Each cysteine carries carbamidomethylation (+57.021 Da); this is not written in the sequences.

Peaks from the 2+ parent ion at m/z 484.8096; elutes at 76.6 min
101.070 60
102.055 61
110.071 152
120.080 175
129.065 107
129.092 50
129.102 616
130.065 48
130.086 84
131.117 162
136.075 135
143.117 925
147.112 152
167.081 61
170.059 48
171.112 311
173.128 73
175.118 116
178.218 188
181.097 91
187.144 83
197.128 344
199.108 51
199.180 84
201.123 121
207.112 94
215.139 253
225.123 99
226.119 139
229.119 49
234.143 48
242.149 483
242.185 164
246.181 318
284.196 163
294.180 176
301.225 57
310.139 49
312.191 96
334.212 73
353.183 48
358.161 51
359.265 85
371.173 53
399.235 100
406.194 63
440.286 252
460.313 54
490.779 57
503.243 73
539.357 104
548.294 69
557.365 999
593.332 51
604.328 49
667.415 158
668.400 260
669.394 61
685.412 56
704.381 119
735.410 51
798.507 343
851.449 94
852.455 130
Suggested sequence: GILQPTLKV
How sure: 0.99
Elemental formula: C45H81N11O12
Calculated monoisotopic mass: 967.6066 Da
Precursor mass error: -2.0 ppm
Cleavages seen: 6 of 8
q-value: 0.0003
Neutral mass: 967.605 Da
Order not shown by the fragments: G1-I2, K8-V9
Identified fragments: imm Q at 101.07, a2 at 143.12, b2 at 171.11, y2 at 246.18, b3 at 284.20, int. PTL-H2O at 294.18, int. PTL at 312.19, y6-H2O++ at 334.21, y3 at 359.27, int. PTLK at 440.29, y4 at 460.31, y5-H2O at 539.36, y5 at 557.37, b6-NH3 at 593.33, y6-H2O at 667.42, y6-NH3 at 668.40, y7 at 798.51

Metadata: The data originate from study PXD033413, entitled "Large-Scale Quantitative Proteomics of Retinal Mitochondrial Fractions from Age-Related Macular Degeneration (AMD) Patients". The sample was taken from Homo sapiens. Conditions of this sample: material: retinal pigment epithelium, organelle-enriched fraction; clinical group: early AMD (Minnesota Grading System stage 2). The protein sample was treated with trypsin for digestion. Spectra were acquired on Orbitrap Fusion Lumos.